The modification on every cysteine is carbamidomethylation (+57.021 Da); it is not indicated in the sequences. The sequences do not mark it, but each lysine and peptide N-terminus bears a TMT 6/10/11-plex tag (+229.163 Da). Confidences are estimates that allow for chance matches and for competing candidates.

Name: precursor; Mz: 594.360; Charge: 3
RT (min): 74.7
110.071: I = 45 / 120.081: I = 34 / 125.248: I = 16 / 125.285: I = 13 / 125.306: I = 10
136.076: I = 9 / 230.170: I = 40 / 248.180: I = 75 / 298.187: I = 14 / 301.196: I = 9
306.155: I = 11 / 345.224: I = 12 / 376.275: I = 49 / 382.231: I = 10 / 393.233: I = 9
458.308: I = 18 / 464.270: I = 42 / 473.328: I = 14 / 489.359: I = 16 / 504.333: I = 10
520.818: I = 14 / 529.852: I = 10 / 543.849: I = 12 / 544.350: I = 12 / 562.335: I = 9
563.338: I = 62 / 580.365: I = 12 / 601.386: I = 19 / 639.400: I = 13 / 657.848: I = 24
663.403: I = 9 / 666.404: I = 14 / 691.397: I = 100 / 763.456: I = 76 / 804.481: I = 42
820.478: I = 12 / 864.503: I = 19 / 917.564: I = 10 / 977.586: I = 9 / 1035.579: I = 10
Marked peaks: y3 345.224 | y4 458.308 | y5²⁺ 298.187 | y6 666.404 | y7 763.456 | y7²⁺ 382.231 | y8 864.503 | y9 977.586 | b1 393.233 | b2 464.270 | b3 563.338 | b4 691.397 | b5 804.481 | b6 917.564 | a4 663.403 | internal-PAH 306.155 | imm. H 110.071 | imm. Y 136.076 | tag ion 230.170
Candidate: YAVQLLTPAHLLGR, probability 0.99
Modifications: only the fixed ones | Source protein: RuvB-like helicase (A0A8C4Z7E4) | Protein's organism: Gadus morhua | Order not fixed by the main ion series: L12-R14

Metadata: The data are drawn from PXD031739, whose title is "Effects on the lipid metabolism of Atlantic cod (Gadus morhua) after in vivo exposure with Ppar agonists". Species sampled: Gadus morhua. Experimental condition: material: liver. The digest was prepared with trypsin. Precursors were fragmented using HCD; instrument: Q Exactive.